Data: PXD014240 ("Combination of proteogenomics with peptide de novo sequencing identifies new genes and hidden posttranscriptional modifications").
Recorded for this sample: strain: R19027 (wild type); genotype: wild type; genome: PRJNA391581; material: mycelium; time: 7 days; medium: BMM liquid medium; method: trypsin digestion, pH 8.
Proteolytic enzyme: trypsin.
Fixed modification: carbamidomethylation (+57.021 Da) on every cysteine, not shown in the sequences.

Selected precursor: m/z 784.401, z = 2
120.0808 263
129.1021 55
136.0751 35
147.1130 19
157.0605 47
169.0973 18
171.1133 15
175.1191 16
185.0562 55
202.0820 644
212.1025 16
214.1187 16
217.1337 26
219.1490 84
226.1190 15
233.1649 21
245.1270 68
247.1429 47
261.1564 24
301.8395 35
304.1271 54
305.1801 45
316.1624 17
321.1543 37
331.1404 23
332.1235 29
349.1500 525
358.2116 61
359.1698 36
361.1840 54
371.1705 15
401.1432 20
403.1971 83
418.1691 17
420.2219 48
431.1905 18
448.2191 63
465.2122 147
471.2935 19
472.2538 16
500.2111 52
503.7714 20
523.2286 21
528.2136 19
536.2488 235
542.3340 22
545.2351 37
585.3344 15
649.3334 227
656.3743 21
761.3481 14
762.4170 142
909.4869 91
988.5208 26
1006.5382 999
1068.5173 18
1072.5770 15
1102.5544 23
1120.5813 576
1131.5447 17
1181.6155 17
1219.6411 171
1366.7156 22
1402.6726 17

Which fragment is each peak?
120.0808: imm(F)
129.1021: y1-H2O
147.1130: y1
185.0562: b2-NH3
202.0820: b2
212.1025: internal-NP
214.1187: internal-VN
217.1337: internal-PF-CO
219.1490: internal-FV-CO
245.1270: internal-PF
247.1429: internal-FV
305.1801: y3
321.1543: a3
331.1404: b3-H2O
332.1235: b3-NH3
349.1500: b3
358.2116: internal-PFI
359.1698: internal-NPF
361.1840: internal-NFV
420.2219: a4
431.1905: b4-NH3
448.2191: b4
465.2122: y4
471.2935: internal-PFII
472.2538: internal-NPFI
503.7714: y9(2+)
536.2488: y5
542.3340: internal-PFIIA
545.2351: b5-NH3
649.3334: y6
762.4170: y7
909.4869: y8
988.5208: y9-H2O
1006.5382: y9
1120.5813: y10
1219.6411: y11
1366.7156: y12

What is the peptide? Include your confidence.
SNFVNPFIIACGTK
Estimated probability: 99%
Alternative assignments: nothing close

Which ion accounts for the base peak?
That's y9 at m/z 1006.5382, in other words the last 9 residues (PFIIACGTK), charge 1+.

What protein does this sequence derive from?
MON2 protein (SMACR_03354, A0A8S8ZKV0), residues 54 to 67.

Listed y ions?
y1, y3, y4, y5, y6, y7, y8, y9, y10, y11 and y12.

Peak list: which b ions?
b2, b3 and b4.